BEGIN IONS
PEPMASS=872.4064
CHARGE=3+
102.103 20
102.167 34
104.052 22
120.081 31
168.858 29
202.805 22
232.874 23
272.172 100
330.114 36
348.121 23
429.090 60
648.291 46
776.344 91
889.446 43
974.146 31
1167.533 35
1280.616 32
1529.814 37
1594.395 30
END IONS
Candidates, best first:
1. [TMT6plex]-GDMDQIMESVLC[Carbamidomethyl]VQYTDEPR - 90%
Chemical formula: C106[13C]4H176N27[15N]O39S3; Share of listed intensity explained: 49%; Bonds covered: 6 of 19; Organism: Rattus norvegicus; Observed mass: 2614.197 Da
Fragment assignments: 104.052 = imm. M, 272.172 = y(2), 648.291 = b(4), 776.344 = b(5), 889.446 = b(6), 1167.533 = y(9), 1280.616 = y(10)

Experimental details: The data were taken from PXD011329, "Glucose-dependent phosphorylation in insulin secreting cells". Species of origin: Rattus norvegicus. Sample conditions: strain: INS-1E; material: cell lysate; medium: Krebs-Ringer bicarbonate HEPES buffer; multiplexed conditions: high glucose 16.7 mM and low glucose 2.5 mM at 5, 30 and 60 min. For digestion, trypsin was used. Run on LTQ Orbitrap Elite.